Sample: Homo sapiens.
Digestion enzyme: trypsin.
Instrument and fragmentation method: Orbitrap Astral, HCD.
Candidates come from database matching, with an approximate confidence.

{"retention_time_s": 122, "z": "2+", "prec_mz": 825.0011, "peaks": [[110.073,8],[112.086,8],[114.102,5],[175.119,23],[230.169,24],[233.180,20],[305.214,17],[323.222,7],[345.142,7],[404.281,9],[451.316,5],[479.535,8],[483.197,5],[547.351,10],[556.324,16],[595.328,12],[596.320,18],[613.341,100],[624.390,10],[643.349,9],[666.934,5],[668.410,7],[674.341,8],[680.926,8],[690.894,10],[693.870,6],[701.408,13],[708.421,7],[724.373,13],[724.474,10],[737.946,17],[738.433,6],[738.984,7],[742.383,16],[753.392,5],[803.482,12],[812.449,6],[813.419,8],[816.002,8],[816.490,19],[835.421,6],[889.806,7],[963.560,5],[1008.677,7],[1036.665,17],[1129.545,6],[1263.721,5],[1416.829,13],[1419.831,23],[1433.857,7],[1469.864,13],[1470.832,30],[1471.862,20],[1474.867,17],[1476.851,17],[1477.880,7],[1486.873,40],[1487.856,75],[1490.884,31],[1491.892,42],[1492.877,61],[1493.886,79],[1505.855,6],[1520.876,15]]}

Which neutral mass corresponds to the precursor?
1647.988 Da, calculated as (m/z − 1.00728) × 2.

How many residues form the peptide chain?
It contains 10 residues.

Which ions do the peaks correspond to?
{"175.119": "y1 +R", "556.324": "y5", "613.341": "y6 +G", "742.383": "y7 +E", "813.419": "y8 +A", "404.281": "b1 +(tmtpro)-V", "1036.665": "b4 +K(tmtpro)AE", "547.351": "b5^2 +G", "624.390": "b7^2 +PG", "680.926": "b8^2 +L", "737.946": "b9^2 +N", "596.320": "y6-NH3", "724.373": "y7-H2O", "816.002": "prec-H2O^2", "816.490": "prec-NH3^2", "112.086": "imm(R-NH3)", "305.214": "cleaved tag"}

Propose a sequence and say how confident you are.
1. (tmtpro)-VK(tmtpro)AEGPGLNR (99%)

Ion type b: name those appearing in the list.
b1, b4, b5, b7, b8 and b9.

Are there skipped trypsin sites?
It contains 1, located after K2.

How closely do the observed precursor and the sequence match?
Theoretical m/z 825.0031; mass error -2.5 ppm.

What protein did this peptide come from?
Filamin-C (FLNC, Q14315), residues 870 to 879.